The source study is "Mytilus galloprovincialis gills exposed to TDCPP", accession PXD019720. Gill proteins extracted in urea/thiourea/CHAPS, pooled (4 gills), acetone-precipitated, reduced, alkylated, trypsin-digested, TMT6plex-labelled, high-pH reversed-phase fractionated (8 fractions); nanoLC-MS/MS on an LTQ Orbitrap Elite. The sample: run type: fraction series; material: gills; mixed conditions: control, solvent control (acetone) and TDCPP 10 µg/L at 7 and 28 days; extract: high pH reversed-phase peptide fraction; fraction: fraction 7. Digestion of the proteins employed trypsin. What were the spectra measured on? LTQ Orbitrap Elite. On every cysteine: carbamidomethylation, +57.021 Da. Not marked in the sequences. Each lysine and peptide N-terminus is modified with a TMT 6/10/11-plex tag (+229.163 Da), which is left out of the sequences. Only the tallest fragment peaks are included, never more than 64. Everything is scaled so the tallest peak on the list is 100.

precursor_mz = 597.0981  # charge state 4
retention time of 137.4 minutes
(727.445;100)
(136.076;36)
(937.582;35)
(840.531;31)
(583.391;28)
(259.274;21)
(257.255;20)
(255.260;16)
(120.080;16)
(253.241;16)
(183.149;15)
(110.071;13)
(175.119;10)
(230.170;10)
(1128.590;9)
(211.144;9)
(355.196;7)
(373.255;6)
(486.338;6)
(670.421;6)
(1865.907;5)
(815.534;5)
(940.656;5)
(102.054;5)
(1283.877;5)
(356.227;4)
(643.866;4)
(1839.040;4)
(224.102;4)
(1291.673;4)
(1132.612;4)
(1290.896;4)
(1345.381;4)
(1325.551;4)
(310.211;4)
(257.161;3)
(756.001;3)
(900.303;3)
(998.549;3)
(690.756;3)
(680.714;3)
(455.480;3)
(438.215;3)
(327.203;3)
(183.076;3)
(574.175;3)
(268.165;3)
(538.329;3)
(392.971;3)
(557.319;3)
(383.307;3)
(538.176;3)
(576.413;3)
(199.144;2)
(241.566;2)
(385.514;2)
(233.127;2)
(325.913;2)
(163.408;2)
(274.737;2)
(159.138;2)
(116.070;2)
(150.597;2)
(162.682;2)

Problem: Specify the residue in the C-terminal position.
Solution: It is arginine (R).

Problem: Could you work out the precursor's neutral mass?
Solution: 2384.363 Da. Working: subtract the proton mass 1.00728 from the m/z, then multiply by 4.

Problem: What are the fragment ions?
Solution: 175.119 [y1] | 373.255 [y3] | 486.338 [y4] | 583.391 [y5] | 670.421 [y6] | 727.445 [y7] | 840.531 [y8] | 937.582 [y9] | 815.534 [b3] | 257.161 [y2-17] | 356.227 [y3-17] | 327.203 [y6-17^2] | 998.549 [b14-17^2] | 183.149 [internal-PI-28] | 199.144 [internal-VV] | 211.144 [internal-PI] | 268.165 [internal-PIG] | 310.211 [internal-PLV] | 355.196 [internal-PIGS] | 102.054 [Imm-E] | 110.071 [Imm-H] | 120.080 [Imm-F] | 136.076 [Imm-Y] | 230.170 [cleaved tag]

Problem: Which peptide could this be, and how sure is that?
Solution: DKLHGFEYPIGSPLVVR
Confidence: firm

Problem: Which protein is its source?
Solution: RRM domain-containing protein (MGAL_10B062529, A0A8B6EXY4), residues 350 to 366.